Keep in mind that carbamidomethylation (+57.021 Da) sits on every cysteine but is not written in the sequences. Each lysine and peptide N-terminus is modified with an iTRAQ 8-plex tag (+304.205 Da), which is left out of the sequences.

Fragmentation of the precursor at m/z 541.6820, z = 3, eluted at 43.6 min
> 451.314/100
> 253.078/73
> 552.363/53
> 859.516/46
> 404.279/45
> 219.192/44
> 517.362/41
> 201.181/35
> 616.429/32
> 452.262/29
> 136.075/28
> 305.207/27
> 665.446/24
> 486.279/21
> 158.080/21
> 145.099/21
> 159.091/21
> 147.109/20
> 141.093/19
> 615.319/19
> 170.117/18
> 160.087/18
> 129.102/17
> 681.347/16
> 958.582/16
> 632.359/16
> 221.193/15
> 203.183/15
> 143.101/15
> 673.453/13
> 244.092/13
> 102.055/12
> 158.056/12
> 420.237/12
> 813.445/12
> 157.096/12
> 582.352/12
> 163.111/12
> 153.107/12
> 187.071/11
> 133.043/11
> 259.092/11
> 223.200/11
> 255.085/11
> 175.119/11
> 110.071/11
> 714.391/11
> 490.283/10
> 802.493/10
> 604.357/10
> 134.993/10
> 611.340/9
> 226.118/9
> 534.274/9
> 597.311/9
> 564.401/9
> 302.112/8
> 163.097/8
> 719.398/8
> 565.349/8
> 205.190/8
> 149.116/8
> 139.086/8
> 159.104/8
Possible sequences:
1. VLVGEGVLTK 99%
From protein: Putative pleckstrin-likey domain-containing family F member 2 (C7M84_022731, A0A3R7ND93); Location: 43-52; Protein's organism: Penaeus vannamei; Neutral mass: 1622.024 Da; Order not shown by the fragments: none
What each peak is:
mz,ion
102.055,immonium E
244.092,internal GEG
404.279,b1
451.314,y1
517.362,b2
552.363,y2
616.429,b3
665.446,y3
673.453,b4
802.493,b5
859.516,b6
958.582,b7

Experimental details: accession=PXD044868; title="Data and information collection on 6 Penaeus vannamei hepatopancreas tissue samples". Species of origin: Penaeus vannamei. Sample details: material: hepatopancreas; treatment: white spot syndrome virus infection; time: 12 h post infection. The protein sample was treated with trypsin for digestion. Instrument = Q Exactive HF.